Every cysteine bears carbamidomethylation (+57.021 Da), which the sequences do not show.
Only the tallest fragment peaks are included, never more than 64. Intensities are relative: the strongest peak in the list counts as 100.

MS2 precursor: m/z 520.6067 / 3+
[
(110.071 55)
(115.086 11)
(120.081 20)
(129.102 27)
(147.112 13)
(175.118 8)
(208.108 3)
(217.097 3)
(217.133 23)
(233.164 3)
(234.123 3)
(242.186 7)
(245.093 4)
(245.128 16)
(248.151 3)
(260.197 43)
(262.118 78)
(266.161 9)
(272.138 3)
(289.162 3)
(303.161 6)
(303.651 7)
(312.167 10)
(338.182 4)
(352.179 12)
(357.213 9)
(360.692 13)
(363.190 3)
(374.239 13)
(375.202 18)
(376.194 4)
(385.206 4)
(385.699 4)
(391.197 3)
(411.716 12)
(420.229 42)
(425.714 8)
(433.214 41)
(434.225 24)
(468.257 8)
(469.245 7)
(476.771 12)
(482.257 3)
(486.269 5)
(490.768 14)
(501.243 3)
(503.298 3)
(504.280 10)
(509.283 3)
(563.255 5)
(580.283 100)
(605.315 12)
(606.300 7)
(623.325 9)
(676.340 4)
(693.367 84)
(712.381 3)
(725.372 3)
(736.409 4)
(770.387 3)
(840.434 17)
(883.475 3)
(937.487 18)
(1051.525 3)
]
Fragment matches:
y1	175.118
y2	289.162
y3	376.194
y4	433.214
y5	580.283
y6	693.367
y7	840.434
y8	937.487
y8^2+	469.245
y9	1051.525
b2	266.161
b4	509.283
b5	623.325
b5^2+	312.167
b6^2+	360.692
b7^2+	434.225
b8^2+	490.768
y2-NH3	272.138
y4-H2O^2+	208.108
y5-NH3	563.255
y6-NH3	676.340
y6-H2O^2+	338.182
y7-H2O^2+	411.716
b2-H2O	248.151
b5-H2O	605.315
b5-NH3	606.300
b5-H2O^2+	303.161
b5-NH3^2+	303.651
b6-NH3^2+	352.179
b7-NH3^2+	425.714
b8-NH3^2+	482.257
internal PF-CO	217.133
internal PF	245.128
internal KN(+0.98)KN	486.269
imm H	110.071
imm F	120.081
Interpretation: HKN(+0.98)KNPFLFGSNR [probable, 95%]
Modified residues: deamidation on N3
Formula: C70H106N22O19
Mass error: -1.4 ppm
Matched intensity: 63%
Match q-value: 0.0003
Neutral mass: 1558.798 Da
Order taken from the database: H1-K2, N3-K4

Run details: Sample details: organism: Glycine max; material: soybean protein isolate; extract: alkaline extraction, acid precipitation, soluble at pH 7.2, ultrafiltration 3 kDa. Digestion enzyme: trypsin. Acquisition: HCD on Orbitrap Exploris 480.